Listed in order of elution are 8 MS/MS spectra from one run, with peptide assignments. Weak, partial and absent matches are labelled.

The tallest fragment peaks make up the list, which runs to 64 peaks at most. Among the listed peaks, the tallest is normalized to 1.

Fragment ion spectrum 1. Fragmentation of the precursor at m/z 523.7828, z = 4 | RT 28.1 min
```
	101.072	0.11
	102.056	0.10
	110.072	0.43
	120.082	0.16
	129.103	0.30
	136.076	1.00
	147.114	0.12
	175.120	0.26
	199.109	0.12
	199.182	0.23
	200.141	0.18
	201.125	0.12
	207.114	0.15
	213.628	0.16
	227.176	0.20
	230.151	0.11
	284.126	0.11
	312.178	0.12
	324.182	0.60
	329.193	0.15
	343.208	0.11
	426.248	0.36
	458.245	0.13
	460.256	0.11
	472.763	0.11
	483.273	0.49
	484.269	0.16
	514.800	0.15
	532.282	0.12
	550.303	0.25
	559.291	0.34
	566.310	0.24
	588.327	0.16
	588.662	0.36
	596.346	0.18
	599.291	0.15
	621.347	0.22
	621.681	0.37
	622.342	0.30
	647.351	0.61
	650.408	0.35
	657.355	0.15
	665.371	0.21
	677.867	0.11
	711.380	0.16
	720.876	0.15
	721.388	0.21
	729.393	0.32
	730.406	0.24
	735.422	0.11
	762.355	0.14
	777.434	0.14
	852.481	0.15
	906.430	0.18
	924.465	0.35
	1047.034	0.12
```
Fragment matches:
175.120	y1 +R
329.193	y3 +GP
426.248	y4 +P
213.628	y4^2+
483.273	y5 +G
596.346	y6 +L
711.380	y7 +D
622.342	b5
735.422	b6 +I
924.465	y17-NH3^2+
550.303	b10-H2O^2+
110.072	immonium H
136.076	immonium Y
Top hit: KVHAWIPIDGTYDLGPGPR
Certainty: 90%
Neutral mass: 2091.102 Da

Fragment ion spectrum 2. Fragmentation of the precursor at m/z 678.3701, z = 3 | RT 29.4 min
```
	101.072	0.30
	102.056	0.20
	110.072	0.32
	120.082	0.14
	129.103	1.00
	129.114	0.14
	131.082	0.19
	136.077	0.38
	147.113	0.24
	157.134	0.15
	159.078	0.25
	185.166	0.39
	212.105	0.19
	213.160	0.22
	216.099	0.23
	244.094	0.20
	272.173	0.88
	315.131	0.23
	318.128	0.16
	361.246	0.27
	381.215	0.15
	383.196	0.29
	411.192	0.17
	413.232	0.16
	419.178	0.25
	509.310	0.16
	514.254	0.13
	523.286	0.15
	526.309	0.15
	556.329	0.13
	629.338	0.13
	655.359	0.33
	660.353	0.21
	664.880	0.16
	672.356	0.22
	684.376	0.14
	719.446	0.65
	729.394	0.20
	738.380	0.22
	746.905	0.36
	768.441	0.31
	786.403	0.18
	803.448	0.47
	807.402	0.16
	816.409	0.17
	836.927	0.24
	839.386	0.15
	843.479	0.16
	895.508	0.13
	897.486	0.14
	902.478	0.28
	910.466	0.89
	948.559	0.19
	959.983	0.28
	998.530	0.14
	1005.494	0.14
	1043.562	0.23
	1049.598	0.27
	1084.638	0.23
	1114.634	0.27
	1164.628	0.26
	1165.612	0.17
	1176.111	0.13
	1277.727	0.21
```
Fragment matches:
147.113	y1 +K
381.215	y3 +FS
509.310	y4 +K
719.446	y6 +PL
948.559	y8 +TQ
1049.598	y9 +T
1164.628	y10 +D
746.905	y13^2+ +SQL
803.448	y14^2+ +L
895.508	y16^2+ +AI
244.094	b2 +QD
315.131	b3 +A
129.103	y1-H2O
411.192	b4-NH3
523.286	b5-H2O
738.380	b7-H2O
101.072	a1
216.099	a2
318.128	DTT internal
120.082	immonium F
Top hit: QDAILSQLDTTQPLKFSK
Certainty: 99%
Neutral mass: 2032.088 Da
Probable second peptide in the scan: SALPNSEILIHQPLIGGHGLSGQATEIEIHTR (5+, m/z 678.57): b2 159.078, y4 526.309, y5 655.359, y6 768.441, y7 897.486, y8 998.530

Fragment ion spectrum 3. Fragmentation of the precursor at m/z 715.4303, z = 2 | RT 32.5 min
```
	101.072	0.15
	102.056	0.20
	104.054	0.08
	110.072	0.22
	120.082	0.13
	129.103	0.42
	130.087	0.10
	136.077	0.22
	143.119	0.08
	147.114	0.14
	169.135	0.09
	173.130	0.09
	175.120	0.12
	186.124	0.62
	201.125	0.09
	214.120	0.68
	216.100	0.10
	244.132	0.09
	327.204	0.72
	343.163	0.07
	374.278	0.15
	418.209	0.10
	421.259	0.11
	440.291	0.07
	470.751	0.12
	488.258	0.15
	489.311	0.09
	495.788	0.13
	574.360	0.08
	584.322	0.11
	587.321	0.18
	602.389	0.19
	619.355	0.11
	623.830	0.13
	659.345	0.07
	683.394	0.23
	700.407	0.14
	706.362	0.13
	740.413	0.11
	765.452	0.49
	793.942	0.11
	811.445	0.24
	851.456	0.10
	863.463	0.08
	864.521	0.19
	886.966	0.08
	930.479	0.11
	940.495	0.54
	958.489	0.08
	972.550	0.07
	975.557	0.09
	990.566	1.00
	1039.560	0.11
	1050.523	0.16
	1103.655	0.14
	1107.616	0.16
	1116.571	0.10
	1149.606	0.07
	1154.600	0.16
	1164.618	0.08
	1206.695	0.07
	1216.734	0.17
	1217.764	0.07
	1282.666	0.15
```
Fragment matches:
147.114	y1 +K
574.360	y6
990.566	y10
495.788	y10^2+
1103.655	y11 +I
1216.734	y12 +I
214.120	b2 +NV
327.204	b3 +I
440.291	b4 +I
129.103	y1-H2O
130.087	y1-NH3
972.550	y10-H2O
186.124	a2
587.321	PGYVAV internal
136.077	immonium Y
Top hit: NVIIPGYVAVISGK
Certainty: 90%
Neutral mass: 1428.846 Da
Probable second peptide in the scan: GLLHYVGAEVDQVYLDKVK (3+, m/z 716.06): y3 374.278, b4 421.259, b5 584.322, y5 602.389, b6 683.394, b7 740.413, y6 765.452, y7 864.521, b9 940.495, b10 1039.560, y9 1107.616, b11 1154.600

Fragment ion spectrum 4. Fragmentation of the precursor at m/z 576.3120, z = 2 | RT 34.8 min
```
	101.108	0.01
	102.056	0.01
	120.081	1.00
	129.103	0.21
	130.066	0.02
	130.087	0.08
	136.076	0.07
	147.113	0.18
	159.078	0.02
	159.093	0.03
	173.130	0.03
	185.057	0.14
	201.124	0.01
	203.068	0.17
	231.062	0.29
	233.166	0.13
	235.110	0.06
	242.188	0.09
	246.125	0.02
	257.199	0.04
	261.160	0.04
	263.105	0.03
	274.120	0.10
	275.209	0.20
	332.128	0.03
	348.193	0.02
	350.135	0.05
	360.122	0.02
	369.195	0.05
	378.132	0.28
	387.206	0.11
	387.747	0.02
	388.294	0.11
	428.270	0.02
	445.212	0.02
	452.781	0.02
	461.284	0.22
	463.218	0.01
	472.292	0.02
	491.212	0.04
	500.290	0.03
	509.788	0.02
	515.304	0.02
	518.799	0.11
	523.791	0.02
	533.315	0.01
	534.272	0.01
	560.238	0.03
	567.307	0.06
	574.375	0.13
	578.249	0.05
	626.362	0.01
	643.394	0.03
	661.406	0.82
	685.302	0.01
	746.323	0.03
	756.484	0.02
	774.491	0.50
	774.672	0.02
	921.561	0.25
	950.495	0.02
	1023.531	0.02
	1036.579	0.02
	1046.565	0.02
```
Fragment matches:
147.113	y1 +K
275.209	y2 +K
388.294	y3 +L
574.375	y4 +W
661.406	y5 +S
774.491	y6 +L
387.747	y6^2+
921.561	y7 +F
461.284	y7^2+
1036.579	y8 +D
518.799	y8^2+
231.062	b2 +DD
378.132	b3 +F
491.212	b4 +L
578.249	b5 +S
129.103	y1-H2O
130.087	y1-NH3
257.199	y2-H2O
643.394	y5-H2O
756.484	y6-H2O
509.788	y8-H2O^2+
360.122	b3-H2O
560.238	b5-H2O
746.323	b6-H2O
203.068	a2
350.135	a3
463.218	a4
567.307	p-H2O^2+
173.130	LS-CO internal
201.124	LS internal
233.166	FL-CO internal
235.110	DF-CO internal
242.188	LK internal
246.125	SW-CO internal
261.160	FL internal
263.105	DF internal
274.120	SW internal
348.193	FLS internal
369.195	LSW-H2O internal
387.206	LSW internal
428.270	WLK internal
500.290	LSWL internal
515.304	SWLK internal
534.272	FLSW internal
101.108	immonium K
120.081	immonium F
159.093	immonium W
Top hit: DDFLSWLKK
Certainty: 99%
Neutral mass: 1150.609 Da

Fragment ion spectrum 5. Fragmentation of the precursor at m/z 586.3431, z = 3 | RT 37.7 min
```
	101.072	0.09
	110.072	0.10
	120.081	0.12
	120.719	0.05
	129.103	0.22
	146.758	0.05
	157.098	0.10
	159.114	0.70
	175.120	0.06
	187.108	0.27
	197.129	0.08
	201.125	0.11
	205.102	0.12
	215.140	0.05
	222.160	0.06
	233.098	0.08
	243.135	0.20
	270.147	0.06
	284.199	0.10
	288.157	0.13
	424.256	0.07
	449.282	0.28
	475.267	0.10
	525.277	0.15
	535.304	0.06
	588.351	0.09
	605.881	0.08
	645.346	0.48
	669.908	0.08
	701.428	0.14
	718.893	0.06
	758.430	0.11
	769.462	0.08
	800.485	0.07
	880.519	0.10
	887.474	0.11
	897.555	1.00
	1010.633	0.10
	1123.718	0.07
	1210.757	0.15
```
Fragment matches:
475.267	y4
588.351	y5 +L
701.428	y6 +L
800.485	y7 +V
897.555	y8 +P
449.282	y8^2+
1010.633	y9 +I
1123.718	y10 +L
1210.757	y11 +S
605.881	y11^2+
669.908	y12^2+ +Q
187.108	b2 +SV
288.157	b3 +T
129.103	y1-H2O
880.519	y8-NH3
270.147	b3-H2O
159.114	a2
197.129	PV internal
201.125	VT internal
205.102	TM-CO internal
233.098	TM internal
101.072	immonium Q
Top hit: SVTMQSLIPVLLDGRK
Certainty: 99%
Neutral mass: 1756.007 Da

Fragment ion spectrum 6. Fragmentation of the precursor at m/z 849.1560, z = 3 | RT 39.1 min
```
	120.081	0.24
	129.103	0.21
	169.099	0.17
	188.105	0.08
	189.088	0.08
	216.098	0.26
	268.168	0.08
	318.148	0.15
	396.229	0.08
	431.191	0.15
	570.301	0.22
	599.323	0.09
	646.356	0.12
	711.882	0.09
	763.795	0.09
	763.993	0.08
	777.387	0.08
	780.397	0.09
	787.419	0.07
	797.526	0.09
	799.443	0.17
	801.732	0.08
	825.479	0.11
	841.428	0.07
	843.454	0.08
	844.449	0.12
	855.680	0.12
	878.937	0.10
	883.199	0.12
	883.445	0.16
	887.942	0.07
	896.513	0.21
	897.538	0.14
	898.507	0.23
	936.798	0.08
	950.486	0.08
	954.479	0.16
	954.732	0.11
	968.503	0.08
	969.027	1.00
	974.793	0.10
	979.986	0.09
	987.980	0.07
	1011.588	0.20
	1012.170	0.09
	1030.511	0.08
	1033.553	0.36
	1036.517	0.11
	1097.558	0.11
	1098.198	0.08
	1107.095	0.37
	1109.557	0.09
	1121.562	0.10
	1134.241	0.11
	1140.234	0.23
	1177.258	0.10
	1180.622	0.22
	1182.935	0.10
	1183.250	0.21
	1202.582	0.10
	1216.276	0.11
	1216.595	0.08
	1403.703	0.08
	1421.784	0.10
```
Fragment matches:
570.301	y5
799.443	y7 +TK
898.507	y8 +V
1011.588	y9 +I
599.323	b5
825.479	b7 +LL
896.513	b8 +A
1421.784	b13
711.882	y13-NH3^2+
Top hit: ERVVDLLAPLADEIIVTKPNSPR
Certainty: 90%
Neutral mass: 2544.446 Da

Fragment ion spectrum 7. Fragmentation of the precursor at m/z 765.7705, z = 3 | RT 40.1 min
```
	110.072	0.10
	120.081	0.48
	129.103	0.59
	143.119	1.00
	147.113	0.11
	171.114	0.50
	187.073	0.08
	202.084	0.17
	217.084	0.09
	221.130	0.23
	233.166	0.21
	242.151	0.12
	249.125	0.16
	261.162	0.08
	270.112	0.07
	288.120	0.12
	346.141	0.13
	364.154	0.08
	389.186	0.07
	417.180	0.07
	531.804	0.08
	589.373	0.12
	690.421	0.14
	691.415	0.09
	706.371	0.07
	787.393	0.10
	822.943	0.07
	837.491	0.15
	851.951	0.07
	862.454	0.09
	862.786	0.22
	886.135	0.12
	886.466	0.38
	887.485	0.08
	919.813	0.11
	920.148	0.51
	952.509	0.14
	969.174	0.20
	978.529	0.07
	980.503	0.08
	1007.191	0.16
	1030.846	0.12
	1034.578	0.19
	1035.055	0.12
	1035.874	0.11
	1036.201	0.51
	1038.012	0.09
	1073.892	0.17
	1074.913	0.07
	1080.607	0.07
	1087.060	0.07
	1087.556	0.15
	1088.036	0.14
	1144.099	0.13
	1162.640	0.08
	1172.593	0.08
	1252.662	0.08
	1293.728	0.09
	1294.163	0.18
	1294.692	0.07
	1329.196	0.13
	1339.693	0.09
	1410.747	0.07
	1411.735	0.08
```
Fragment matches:
147.113	y1 +K
1034.578	y9
1162.640	y11 +GA
531.804	b10^2+
129.103	y1-H2O
110.072	immonium H
120.081	immonium F
Top hit: KVLADLAVHDAGAFTELVNLAK
Certainty: 60%
Competing matches: other - 40%
Neutral mass: 2294.290 Da
Probable second peptide in the scan: GLADTFISNFTAGGGKIVDQEKYASGDKDFTSILTR (5+, m/z 765.39): b2 171.114, b3 242.151, y8 952.509, y9 1080.607, y12 1339.693

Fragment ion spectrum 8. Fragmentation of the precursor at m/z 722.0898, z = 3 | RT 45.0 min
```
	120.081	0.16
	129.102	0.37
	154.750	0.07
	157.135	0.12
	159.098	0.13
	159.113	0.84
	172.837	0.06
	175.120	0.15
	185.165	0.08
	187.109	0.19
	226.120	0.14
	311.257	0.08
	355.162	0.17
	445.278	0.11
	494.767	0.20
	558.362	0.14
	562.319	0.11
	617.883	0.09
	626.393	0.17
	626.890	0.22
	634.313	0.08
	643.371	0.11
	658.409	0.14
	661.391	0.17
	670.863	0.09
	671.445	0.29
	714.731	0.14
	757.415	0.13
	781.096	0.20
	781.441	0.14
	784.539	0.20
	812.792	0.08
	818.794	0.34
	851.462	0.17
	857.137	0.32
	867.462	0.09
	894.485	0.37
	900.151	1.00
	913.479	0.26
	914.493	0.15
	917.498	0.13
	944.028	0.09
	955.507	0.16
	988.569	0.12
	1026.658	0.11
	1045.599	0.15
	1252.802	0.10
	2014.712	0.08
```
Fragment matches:
159.113	y3^2+ +AVK
445.278	y5 +GA
558.362	y6 +L
671.445	y7 +I
784.539	y8 +L
1026.658	y10 +EL
626.393	y12^2+ +PQ
913.479	b8
129.102	y1-H2O
617.883	y12-NH3^2+
355.162	PQE internal
626.890	y12^2+ iso1
Top hit: PNDKIMTIPQELLILGAAVK
Certainty: 90%
Neutral mass: 2163.248 Da

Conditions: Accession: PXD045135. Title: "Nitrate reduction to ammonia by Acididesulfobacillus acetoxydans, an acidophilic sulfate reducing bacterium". The biological source of the sample is Acididesulfobacillus acetoxydans. Sample details: strain: DSM 29876; material: cells; medium: anoxic basal medium with glycerol and yeast extract; time: mid-exponential phase; treatment: sulfate as electron acceptor (20 mM sulfate). Proteins were proteolysed with trypsin. Mass spectrometer: Orbitrap Exploris 480. Fragmentation method: HCD.